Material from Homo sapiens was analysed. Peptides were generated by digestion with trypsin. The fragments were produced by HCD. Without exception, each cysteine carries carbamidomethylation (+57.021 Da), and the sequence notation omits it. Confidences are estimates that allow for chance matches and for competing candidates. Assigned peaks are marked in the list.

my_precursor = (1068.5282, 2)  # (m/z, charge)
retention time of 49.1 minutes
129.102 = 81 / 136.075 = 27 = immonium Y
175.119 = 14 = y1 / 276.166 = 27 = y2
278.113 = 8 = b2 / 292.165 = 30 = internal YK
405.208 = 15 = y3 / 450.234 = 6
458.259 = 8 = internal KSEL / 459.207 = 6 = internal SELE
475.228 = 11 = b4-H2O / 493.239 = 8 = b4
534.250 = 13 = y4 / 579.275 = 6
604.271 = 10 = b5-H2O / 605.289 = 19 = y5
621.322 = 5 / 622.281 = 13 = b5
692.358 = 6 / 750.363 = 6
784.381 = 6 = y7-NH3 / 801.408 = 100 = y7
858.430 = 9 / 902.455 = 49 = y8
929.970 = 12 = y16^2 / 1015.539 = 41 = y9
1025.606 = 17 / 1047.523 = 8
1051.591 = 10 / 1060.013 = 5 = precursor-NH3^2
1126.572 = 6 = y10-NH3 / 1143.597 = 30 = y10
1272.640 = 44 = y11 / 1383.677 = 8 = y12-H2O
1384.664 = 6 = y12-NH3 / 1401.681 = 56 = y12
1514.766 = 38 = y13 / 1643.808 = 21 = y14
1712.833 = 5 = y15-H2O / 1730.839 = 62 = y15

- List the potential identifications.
  (carb)-AYKSELEEQLTPVAEETR (99%)